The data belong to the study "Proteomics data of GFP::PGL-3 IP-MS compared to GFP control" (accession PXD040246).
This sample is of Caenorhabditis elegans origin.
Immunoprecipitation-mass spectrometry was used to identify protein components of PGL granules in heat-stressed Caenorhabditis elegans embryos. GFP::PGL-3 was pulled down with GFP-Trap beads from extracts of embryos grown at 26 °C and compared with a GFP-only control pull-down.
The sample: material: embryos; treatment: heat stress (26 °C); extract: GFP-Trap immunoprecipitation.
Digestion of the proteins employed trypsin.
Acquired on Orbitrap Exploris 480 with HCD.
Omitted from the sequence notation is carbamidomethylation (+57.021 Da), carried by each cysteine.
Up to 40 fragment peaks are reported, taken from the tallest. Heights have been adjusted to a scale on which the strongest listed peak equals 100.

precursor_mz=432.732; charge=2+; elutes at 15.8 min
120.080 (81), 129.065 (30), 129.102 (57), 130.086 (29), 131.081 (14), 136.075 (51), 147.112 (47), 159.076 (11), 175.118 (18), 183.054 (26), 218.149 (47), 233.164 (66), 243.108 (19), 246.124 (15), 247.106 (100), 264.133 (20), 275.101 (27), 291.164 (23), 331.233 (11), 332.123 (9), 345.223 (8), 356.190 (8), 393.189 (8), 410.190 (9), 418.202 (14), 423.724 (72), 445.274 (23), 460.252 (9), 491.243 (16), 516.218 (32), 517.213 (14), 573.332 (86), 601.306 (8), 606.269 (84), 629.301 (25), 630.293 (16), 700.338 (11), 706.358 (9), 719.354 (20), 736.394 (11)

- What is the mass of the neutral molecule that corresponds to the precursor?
  863.449 Da, which is the difference m/z − 1.00728 multiplied by 2.

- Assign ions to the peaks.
  129.065 is GA internal; 129.102 is y1-18; 130.086 is y1-17; 136.075 is immonium Y; 147.112 is y1; 218.149 is y2; 243.108 is GAN internal; 264.133 is a2; 275.101 is b2-17; 331.233 is y3; 332.123 is b3-17; 356.190 is GANL internal; 423.724 is precursor-18^2+; 445.274 is y4; 516.218 is b5-18; 573.332 is y6; 629.301 is b6-18; 700.338 is b7-18; 736.394 is y7

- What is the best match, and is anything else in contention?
  #1 QYGANLAK (99%)

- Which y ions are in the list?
  y1, y2, y3, y4, y6 and y7.